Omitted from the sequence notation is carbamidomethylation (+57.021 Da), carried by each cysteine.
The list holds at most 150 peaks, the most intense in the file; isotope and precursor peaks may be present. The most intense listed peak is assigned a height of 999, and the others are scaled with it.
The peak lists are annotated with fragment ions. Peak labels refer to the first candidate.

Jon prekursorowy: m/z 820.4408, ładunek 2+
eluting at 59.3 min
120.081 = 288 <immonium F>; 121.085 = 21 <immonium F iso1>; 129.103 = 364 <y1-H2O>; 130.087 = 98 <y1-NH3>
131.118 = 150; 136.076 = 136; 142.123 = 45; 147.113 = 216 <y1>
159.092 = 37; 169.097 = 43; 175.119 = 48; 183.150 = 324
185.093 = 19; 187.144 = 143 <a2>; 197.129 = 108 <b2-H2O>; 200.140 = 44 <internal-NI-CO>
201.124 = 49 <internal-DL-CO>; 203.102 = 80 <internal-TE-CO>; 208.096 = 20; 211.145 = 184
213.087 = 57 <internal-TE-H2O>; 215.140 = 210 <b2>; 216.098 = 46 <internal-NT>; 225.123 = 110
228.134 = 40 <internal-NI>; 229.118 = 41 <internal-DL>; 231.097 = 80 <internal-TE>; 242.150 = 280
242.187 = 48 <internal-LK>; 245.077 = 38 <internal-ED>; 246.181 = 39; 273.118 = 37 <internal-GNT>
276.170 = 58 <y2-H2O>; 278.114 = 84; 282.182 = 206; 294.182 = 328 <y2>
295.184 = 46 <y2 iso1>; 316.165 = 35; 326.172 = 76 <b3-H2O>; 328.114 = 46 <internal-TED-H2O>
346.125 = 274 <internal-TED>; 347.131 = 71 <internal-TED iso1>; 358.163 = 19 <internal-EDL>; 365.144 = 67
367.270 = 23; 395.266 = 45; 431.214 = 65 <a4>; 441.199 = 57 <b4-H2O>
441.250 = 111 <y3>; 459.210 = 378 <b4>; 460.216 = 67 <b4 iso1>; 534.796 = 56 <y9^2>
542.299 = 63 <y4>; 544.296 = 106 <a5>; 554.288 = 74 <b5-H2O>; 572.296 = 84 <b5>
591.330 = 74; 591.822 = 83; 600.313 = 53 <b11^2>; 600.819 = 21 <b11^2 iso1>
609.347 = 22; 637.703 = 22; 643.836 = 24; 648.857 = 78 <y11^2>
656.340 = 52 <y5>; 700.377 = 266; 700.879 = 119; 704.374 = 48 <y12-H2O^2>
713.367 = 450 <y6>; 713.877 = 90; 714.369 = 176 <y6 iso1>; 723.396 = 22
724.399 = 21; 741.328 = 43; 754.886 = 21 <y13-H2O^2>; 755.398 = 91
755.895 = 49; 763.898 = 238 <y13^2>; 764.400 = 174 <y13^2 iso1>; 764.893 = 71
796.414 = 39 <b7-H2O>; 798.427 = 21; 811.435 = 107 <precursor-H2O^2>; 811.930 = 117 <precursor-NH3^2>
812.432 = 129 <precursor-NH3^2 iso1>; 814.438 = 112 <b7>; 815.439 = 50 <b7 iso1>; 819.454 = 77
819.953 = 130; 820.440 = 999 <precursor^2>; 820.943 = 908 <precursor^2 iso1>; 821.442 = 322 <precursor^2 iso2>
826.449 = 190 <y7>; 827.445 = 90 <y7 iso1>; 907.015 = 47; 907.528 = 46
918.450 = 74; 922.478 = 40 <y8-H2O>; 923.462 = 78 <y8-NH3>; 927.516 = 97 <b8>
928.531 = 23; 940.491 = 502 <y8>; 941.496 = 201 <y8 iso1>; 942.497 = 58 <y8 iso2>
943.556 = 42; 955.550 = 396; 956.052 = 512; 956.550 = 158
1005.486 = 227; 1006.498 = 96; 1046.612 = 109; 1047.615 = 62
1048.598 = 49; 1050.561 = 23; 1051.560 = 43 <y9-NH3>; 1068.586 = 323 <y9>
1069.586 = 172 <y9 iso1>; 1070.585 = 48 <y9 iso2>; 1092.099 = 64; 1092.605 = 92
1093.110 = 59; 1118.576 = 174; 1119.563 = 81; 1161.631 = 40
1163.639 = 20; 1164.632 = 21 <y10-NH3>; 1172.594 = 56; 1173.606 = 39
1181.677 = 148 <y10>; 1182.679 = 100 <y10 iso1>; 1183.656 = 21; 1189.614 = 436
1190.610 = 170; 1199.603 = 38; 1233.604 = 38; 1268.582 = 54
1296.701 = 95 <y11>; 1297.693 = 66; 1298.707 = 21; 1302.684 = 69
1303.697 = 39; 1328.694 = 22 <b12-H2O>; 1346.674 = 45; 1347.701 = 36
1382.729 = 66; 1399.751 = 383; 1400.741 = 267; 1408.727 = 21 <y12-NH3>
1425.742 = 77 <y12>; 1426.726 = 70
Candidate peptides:
#1 ITEDLKNIGNTFFK - 0.99
Modifications: none
Monoisotopic mass: 1638.8617 Da
Mass error: +3.2 ppm
Explained intensity: 58%

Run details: Sample from Homo sapiens. Fragmented using HCD.